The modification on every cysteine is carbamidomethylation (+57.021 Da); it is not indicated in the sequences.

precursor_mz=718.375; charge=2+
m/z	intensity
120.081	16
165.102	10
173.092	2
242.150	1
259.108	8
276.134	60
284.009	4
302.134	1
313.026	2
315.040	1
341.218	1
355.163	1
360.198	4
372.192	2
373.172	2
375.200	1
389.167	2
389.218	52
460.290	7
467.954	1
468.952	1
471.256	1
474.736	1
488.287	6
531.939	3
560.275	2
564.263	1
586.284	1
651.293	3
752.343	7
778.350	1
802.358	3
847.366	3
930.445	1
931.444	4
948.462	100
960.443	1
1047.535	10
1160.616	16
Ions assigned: 948.462 (y_9+), 276.134 (b_2+), 389.218 (b_3+), 120.081 (imm F), 1047.535 (y_10+), 259.108 (b_2-NH3+), 752.343 (y_7+), 460.290 (a_4+), 488.287 (b_4+), 931.444 (y_9-NH3+), 651.293 (y_6+), 372.192 (b_3-NH3+), 930.445 (y_9-H2O+), 474.736 (y_9++), 564.263 (y_5+), 341.218 (QLV internal), 586.284 (PVTSNS internal), 242.150 (QL internal), 471.256 (b_4-NH3+)
Putative IDs:
* FQLVPVTSNSSEK (confident)
Modifications: none; Formula: C63H102N16O22; Monoisotopic mass: 1434.7355 Da; Bonds covered: 6 of 12; Species: Homo sapiens

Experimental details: The sample analysed here came from Homo sapiens. Fragmented using HCD.